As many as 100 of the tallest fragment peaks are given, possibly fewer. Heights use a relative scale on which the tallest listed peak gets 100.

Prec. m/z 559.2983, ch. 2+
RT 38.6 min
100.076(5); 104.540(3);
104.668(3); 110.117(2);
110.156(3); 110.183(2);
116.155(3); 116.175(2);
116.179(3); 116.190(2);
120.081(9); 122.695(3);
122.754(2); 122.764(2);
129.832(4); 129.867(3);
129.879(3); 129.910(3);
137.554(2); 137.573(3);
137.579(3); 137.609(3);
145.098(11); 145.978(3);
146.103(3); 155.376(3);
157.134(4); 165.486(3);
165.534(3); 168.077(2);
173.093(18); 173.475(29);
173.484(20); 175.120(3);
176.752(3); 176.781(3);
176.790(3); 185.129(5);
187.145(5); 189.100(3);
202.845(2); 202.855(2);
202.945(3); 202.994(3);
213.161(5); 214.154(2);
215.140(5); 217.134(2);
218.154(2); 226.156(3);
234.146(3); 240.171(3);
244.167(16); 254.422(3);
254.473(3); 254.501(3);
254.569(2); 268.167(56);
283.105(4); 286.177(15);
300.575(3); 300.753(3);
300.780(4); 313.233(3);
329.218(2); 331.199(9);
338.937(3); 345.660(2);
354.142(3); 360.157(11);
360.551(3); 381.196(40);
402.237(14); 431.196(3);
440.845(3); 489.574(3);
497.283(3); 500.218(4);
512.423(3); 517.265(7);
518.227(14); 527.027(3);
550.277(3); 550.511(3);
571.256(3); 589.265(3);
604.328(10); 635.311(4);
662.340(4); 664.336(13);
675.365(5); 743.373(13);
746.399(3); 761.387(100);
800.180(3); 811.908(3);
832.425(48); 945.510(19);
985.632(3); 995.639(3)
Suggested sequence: ATIAPFDASPK
Reliability: firm, 99%
Elemental formula: C51H80N12O16
Calculated mass: 1116.5815 Da
Precursor mass error: +0.5 ppm
Taxon: Nitratidesulfovibrio vulgaris
Peak identities: 120.081 is imm(F), 145.098 is a2, 146.103 is a2+i, 157.134 is int(IA-28), 173.093 is b2, 185.129 is int(IA), 187.145 is int(TI-28), 215.140 is int(TI), 226.156 is y2-18, 244.167 is y2, 268.167 is b3-18, 286.177 is b3, 331.199 is y3, 360.157 is int(PFD), 381.196 is y7^2, 402.237 is y4, 431.196 is int(APFD), 517.265 is y5, 518.227 is int(PFDAS), 664.336 is y6, 743.373 is y7-18, 761.387 is y7, 832.425 is y8, 945.510 is y9

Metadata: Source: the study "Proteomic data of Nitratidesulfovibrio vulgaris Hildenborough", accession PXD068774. Biological source: Nitratidesulfovibrio vulgaris str. Hildenborough. Sample details: strain: Hildenborough DSM 644; material: whole cell pellet; treatment: no sulfamethoxazole; dose: 0 µM; medium: hydrogen, acetate, sulfate; time: day 31, late stationary phase; extract: tryptic digest of crude extract. Proteins were digested with trypsin. Fragment spectra were generated by HCD and measured on Orbitrap Fusion.